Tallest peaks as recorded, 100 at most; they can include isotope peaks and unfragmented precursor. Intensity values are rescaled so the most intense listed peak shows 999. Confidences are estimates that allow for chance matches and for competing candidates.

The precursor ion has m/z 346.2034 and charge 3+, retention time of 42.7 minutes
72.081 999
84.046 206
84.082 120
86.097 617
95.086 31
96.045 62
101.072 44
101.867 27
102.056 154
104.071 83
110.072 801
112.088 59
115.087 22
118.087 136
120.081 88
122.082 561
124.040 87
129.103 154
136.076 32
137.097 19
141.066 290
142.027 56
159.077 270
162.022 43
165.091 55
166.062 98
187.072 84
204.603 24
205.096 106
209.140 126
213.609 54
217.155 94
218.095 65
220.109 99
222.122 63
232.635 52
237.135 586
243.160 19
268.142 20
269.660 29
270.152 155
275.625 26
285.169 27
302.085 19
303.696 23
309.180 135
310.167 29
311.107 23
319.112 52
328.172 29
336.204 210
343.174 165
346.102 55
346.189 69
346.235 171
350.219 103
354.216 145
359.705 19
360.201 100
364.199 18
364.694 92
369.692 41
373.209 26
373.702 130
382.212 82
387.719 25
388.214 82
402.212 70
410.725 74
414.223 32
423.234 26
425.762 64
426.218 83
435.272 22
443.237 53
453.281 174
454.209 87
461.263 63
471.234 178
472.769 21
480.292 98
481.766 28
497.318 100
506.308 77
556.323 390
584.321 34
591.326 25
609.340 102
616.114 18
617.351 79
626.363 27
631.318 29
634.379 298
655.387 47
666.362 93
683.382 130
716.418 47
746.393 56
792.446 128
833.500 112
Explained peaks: 118.087 y1, 217.155 y2, 354.216 y3, 453.281 y4, 425.762 y7²⁺, 187.072 b2, 343.174 b3, 471.234 b4, 584.321 b5, 683.382 b6, 410.725 b7²⁺, 336.204 y3-H2O, 435.272 y4-H2O, 833.500 y7-NH3, 481.766 y8-NH3²⁺, 454.209 b4-NH3, 666.362 b6-NH3, 402.212 b7-NH3²⁺, 159.077 a2, 443.237 a4, 556.323 a5, 655.387 a6, 350.219 int(LVH), 497.318 int(RQLV), 72.081 immonium V, 84.046 immonium E-H2O, 86.097 immonium L/I, 101.072 immonium Q, 102.056 immonium E, 110.072 immonium H, 112.088 immonium R-NH3
Sequence: GERQLVHVV
Certainty: 99%
Next best: none
PTMs: none
Formula: C45H77N15O13
Calculated mass: 1035.5825 Da
Explained intensity: 50%
Cleavages seen: 7 of 8
Protein: Androgen receptor (AR, P10275)
Stretches of unproven order: G1-E2

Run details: Derived from Homo sapiens. Sample details: extract: MHC class I immunoprecipitated peptides. Keep in mind that nobody digested this sample with a protease before measuring it. Instrument of acquisition: orbitrap.